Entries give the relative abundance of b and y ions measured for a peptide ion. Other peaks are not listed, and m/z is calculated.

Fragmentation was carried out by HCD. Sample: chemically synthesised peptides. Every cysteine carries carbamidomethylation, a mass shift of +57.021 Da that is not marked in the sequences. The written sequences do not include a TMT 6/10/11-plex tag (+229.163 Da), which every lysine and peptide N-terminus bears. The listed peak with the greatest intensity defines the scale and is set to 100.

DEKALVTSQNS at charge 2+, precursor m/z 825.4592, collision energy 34
106.050 3 y1
220.093 15 y2
345.197 32 b1
348.151 6 y3
435.183 3 y4
474.240 13 b2
508.313 100 b5++
536.231 2 y5
557.847 77 b6++
608.371 39 b7++
651.887 22 b8++
715.916 22 b9++
772.938 14 b10++
831.498 9 b3
902.535 11 b4
1015.619 14 b5
1114.687 10 b6
1176.679 1 y9
1215.735 4 b7
1302.767 2 b8
1305.721 1 y10

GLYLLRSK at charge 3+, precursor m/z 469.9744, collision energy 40
287.192 15 b1
310.208 4 y3++
366.750 4 y4++
376.276 23 y1
400.276 60 b2
423.292 4 y5++
463.308 62 y2
473.308 10 b6++
504.824 7 y6++
516.824 2 b7++
561.366 7 y7++
563.339 100 b3
619.409 4 y3
676.423 51 b4
732.493 2 y4
789.507 11 b5
845.577 2 y5
1008.640 2 y6

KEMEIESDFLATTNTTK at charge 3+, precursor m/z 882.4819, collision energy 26
358.739 2 b2++
376.276 11 y1
397.234 2 y5++
424.259 2 b3++
447.758 2 y6++
477.323 14 y2
483.277 2 y7++
488.781 4 b4++
539.819 2 y8++
545.323 5 b5++
578.371 15 y3
609.844 12 b6++
653.360 5 b7++
692.414 23 y4
710.873 40 b8++
784.408 44 b9++
793.462 25 y5
840.950 57 b10++
876.468 100 b11++
894.509 34 y6
926.992 18 b12++
965.547 25 y7
977.516 4 b13++
1034.537 4 b14++
1078.631 5 y8
1085.061 4 b15++
1135.585 2 b16++
1225.699 2 y9
1420.739 2 b8
1567.808 2 b9

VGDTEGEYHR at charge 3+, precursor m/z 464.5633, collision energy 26
156.593 5 y2++
175.119 50 y1
238.124 19 y3++
302.646 6 y4++
312.178 22 y2
331.156 50 y5++
386.260 8 b2
446.201 14 y7++
475.241 49 y3
501.287 66 b3
602.335 67 b4
604.284 22 y4
661.305 100 y5
731.377 27 b5
788.399 25 b6
790.348 13 y6
917.441 11 b7

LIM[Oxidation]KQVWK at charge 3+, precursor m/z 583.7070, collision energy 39
343.254 100 b1
376.276 83 y1
456.338 50 b2
573.874 33 y5++
594.383 17 b6++
661.423 50 y3
789.482 33 y4